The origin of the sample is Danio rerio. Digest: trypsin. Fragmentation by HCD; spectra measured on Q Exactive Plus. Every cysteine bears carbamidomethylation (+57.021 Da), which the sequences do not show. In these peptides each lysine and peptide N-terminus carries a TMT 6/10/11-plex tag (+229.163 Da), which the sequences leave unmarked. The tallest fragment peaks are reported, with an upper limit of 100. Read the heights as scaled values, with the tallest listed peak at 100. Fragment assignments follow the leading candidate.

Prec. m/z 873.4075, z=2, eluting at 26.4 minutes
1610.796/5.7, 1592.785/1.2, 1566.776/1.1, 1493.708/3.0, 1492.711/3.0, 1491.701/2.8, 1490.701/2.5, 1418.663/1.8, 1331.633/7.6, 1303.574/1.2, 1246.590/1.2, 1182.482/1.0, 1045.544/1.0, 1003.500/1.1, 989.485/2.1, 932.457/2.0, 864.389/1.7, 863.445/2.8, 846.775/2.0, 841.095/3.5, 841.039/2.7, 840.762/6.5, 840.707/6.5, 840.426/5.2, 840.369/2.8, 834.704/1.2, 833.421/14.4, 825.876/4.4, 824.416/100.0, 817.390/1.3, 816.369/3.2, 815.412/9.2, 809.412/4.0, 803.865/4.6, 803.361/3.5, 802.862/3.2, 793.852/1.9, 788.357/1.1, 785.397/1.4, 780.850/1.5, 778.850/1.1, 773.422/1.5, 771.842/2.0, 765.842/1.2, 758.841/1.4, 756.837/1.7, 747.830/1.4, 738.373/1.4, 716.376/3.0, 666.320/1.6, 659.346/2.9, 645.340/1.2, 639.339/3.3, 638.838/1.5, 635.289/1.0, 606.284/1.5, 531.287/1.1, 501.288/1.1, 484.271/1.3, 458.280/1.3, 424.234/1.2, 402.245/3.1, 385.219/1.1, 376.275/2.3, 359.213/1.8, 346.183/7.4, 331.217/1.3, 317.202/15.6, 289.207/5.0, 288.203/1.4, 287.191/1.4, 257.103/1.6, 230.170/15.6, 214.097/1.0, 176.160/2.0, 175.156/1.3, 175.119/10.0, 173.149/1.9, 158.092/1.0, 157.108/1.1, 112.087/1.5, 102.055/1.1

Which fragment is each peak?
175.119 y1; 288.203 y2; 402.245 y3; 531.287 y4; 659.346 y5; 317.202 b1; 501.288 b3; 645.340 b5; 716.376 b6; 863.445 b7; 157.108 y1-H2O; 158.092 y1-NH3; 385.219 y3-NH3; 785.397 y7-H3PO4; 932.457 y8-H3PO4; 1003.500 y9-H3PO4; 1331.633 y13-H3PO4; 666.320 y13-H3PO4²⁺; 989.485 b9-H3PO4; 1246.590 b11-H3PO4; 289.207 a1; 824.416 prec-H3PO4²⁺; 102.055 Imm-E; 112.087 Imm-R-NH3; 230.170 tag ion

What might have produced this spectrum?
- SPSGSAFGS[Phospho]QENLR - 0.99

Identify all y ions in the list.
y1, y2, y3, y4 and y5.